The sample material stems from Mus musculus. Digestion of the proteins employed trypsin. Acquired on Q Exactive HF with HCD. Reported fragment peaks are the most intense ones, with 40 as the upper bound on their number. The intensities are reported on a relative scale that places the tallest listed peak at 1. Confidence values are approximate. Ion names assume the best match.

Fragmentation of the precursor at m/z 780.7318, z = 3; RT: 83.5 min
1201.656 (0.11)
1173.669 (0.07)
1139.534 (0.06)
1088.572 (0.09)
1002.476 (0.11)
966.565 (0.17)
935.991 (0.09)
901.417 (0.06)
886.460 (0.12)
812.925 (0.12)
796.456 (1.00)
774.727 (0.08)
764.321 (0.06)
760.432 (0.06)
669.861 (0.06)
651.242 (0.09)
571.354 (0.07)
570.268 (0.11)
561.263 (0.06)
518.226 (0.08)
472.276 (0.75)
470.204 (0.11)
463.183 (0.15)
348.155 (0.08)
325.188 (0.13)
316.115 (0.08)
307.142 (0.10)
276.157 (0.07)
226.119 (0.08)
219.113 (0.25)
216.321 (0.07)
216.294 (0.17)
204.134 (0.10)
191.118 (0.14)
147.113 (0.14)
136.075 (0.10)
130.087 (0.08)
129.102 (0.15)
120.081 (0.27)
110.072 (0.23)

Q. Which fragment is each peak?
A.
| m/z | ion |
|---|---|
| 147.113 | y1+ +K |
| 204.134 | y2+ +G |
| 307.142 | y3+ +C |
| 470.204 | y4+ +Y |
| 901.417 | y8+ |
| 1002.476 | y9+ +T |
| 1139.534 | y10+ +H |
| 570.268 | y10++ |
| 760.432 | b6+ |
| 1088.572 | b10+ |
| 1201.656 | b11+ +I |
| 669.861 | b12++ +H |
| 812.925 | b15++ +TGQ |
| 886.460 | b16++ +F |
| 935.991 | b17++ +V |
| 129.102 | y1-H2O+ |
| 130.087 | y1-NH3+ |
| 561.263 | y10-H2O++ |
| 1173.669 | a11+ |
| 774.727 | precursor-H2O+++ |
| 110.072 | H immonium |
| 120.081 | F immonium |
| 136.075 | Y immonium |

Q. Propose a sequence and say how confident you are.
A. RTELFIAAEGIHTGQFVYCGK - secure